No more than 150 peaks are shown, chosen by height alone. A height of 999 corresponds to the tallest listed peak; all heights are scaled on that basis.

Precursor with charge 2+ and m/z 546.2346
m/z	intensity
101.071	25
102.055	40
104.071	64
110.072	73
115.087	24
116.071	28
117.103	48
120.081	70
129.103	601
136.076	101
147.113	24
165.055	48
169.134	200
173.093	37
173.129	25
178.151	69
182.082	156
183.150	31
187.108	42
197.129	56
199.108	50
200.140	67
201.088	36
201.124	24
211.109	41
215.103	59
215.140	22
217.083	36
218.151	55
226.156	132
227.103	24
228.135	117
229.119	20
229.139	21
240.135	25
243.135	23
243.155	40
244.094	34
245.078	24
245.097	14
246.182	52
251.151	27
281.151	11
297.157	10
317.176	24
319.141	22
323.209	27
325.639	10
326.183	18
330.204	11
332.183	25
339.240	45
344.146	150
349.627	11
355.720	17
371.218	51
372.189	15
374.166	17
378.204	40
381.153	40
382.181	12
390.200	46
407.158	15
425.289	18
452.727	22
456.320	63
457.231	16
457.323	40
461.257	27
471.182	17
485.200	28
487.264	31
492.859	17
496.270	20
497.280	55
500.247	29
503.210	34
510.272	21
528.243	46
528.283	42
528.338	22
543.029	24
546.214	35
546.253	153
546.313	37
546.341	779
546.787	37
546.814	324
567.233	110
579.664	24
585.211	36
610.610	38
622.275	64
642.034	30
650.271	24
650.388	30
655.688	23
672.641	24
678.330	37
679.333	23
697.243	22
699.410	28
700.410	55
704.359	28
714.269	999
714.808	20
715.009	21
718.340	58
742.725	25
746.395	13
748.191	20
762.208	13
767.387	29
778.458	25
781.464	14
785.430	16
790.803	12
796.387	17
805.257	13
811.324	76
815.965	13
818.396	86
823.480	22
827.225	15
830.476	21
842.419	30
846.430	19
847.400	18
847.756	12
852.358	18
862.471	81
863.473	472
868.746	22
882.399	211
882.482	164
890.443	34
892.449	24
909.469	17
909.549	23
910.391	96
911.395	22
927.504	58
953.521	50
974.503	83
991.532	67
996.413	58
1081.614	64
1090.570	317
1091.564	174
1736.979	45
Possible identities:
- NEHWM(ox)PVY (confidence 99%)
Modifications: oxidation on M5
Molecular formula: C50H66N12O14S
Explained intensity: 22%
Backbone bonds with an ion: 6 of 7
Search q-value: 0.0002
Protein match: Carbohydrate sulfotransferase 14 (CHST14, Q8NCH0)
Species: Homo sapiens
Neutral mass: 1090.455 Da
Ion assignments: 714.269 b5, 882.399 a7, 182.082 y1, 567.233 b4, 136.076 imm. Y, 910.391 b7, 811.324 b6, 110.072 imm. H, 378.204 y3, 102.055 imm. E, 381.153 b3, 244.094 b2, 650.271 b5-CH4SO, 911.395 b7 M+1, 697.243 b5-NH3, 471.182 internal HWM(ox), 245.097 b2 M+1, 281.151 y2

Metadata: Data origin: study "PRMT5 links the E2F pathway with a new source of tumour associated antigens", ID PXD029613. Species: Homo sapiens. Recorded for this sample: strain: HCT116; material: colon cancer cells. Keep in mind that nobody digested this sample with a protease before measuring it. Note that the instrument was Orbitrap Fusion Lumos.